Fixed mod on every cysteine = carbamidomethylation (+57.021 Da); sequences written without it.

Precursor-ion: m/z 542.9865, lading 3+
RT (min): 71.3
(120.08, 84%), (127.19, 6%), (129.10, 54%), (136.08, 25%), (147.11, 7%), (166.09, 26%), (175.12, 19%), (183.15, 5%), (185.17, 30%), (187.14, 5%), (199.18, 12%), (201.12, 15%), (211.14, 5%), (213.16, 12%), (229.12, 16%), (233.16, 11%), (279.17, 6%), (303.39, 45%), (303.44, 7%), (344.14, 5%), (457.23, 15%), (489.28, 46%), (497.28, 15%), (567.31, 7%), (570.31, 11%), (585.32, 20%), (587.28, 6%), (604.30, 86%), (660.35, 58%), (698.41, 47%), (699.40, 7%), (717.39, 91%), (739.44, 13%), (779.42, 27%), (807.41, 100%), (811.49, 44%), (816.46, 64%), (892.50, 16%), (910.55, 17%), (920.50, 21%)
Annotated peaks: 175.12: y1, 185.17: internal IV-CO, 201.12: internal SL, 213.16: internal IV, 229.12: internal DL, 344.14: internal DLD, 457.23: internal DLDL, 489.28: y4, 567.31: b5-H2O, 585.32: b5, 587.28: y5-NH3, 604.30: y5, 698.41: b6, 717.39: y6, 811.49: b7, 816.46: y7, 910.55: b8
Top hit: LKDLDLIVLDNSLR [secure]
Theoretical neutral mass: 1625.9352 Da
Precursor error: +1.5 ppm
Explained intensity: 49%
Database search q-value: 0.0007
Order not shown by the fragments: L1-D5, N11-L13

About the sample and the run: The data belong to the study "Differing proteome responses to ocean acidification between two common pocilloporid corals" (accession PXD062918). Origin (species): Stylophora pistillata. The study asks how two pocilloporid corals, Stylophora pistillata and Pocillopora damicornis, adjust their proteomes to ocean acidification. Colonies were kept for about two months in seawater at control (~480 ppm), moderate (~940 ppm) or high (~2800 ppm) pCO2, and whole-body tissue was analysed by label-free quantitative proteomics with three or more replicates per species and treatment. Conditions of this sample: material: whole body tissue; treatment: seawater pCO2 ~480 ppm (control); time: 62 days; medium: seawater at 28 C; method: Q Exactive HF, label-free. The proteins were cleaved with trypsin. Fragmented by HCD.